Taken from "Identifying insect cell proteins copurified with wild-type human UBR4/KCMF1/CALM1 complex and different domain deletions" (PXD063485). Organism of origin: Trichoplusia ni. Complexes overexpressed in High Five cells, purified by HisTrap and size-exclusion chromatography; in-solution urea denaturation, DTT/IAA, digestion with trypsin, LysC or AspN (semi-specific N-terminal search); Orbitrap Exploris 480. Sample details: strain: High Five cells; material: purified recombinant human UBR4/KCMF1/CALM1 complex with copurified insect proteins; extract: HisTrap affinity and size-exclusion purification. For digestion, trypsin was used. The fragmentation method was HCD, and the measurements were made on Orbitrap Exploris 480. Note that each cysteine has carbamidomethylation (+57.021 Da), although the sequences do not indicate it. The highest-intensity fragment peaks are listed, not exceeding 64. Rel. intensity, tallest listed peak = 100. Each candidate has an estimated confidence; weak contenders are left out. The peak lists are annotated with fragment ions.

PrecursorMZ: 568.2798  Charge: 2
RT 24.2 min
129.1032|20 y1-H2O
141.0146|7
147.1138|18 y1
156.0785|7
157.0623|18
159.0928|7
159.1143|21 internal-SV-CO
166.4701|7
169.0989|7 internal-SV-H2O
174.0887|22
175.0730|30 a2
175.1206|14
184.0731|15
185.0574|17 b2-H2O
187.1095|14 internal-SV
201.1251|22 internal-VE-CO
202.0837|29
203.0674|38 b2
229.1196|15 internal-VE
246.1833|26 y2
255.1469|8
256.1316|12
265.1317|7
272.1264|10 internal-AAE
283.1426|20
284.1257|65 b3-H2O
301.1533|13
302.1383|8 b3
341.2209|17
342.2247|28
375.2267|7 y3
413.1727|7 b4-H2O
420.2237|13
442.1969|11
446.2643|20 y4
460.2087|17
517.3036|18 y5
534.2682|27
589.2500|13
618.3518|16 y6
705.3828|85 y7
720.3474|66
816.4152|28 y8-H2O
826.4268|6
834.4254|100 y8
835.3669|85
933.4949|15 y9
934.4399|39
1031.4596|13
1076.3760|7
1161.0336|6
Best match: DSVESTAAEVK
ID confidence: 0.99
Competing matches: n/a
Formula: C46H78N12O21
Monoisotopic mass: 1134.5404 Da
Mass error: +4.0 ppm
Matched intensity: 53%
Order taken from the database: D1-S2